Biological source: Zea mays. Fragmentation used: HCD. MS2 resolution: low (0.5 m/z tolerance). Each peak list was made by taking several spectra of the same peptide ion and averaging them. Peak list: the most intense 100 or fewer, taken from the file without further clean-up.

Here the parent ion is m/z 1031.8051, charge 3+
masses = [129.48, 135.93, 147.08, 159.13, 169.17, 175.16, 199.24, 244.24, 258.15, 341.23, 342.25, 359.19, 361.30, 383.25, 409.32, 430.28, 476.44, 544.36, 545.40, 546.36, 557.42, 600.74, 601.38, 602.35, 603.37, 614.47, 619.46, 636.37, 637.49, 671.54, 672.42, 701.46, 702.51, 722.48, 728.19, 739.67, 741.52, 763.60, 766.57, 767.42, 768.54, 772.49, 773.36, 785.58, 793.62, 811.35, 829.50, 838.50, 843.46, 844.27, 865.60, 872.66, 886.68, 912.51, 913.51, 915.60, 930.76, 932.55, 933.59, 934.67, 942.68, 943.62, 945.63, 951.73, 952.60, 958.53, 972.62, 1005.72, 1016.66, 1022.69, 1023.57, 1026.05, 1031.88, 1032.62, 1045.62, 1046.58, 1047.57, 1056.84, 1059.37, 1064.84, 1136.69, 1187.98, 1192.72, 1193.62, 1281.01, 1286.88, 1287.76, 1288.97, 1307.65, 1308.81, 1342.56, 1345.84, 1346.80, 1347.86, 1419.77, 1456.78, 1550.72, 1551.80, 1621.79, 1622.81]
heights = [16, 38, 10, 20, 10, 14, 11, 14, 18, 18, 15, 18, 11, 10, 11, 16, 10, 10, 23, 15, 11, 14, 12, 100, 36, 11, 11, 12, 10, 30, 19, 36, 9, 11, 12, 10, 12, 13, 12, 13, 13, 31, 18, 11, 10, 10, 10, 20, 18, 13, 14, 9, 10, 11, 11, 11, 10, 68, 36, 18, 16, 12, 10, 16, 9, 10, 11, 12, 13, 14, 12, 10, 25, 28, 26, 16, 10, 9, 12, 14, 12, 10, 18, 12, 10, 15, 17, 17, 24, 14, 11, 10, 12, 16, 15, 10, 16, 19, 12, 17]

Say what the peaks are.
  135.93 imm. Y
  175.16 y1
  258.15 b2
  341.23 b3-H2O
  359.19 b3
  361.30 y3
  430.28 y4-H2O
  545.40 y5
  601.38 b5-H2O
  602.35 y6
  603.37 y6 isotope
  619.46 b5
  701.46 y7
  702.51 y7 isotope
  763.60 b14-H2O++
  772.49 y8
  773.36 y8 isotope
  829.50 b16++
  913.51 b8-NH3
  932.55 y9
  933.59 y9 isotope
  942.68 b18-H2O++
  951.73 b18++ or y19-H2O++
  1045.62 y10
  1046.58 y10 isotope
  1192.72 y11
  1193.62 y11 isotope
  1286.88 y25++
  1307.65 y12
  1308.81 y12 isotope
  1550.72 y15
  1551.80 y15 isotope
  1621.79 y16

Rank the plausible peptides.
- QETYPSSHPFNALAGGEDFLC(cam)AVGPSGER (firm)

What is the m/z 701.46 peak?
mz=701.46; ion=y7; description=the last 7 residues (VGPSGER), charge 1+

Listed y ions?
y1, y3, y5, y6, y7, y8, y9, y10, y11, y12, y15, y16 and y25.

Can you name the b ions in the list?
b2, b3, b5 and b16.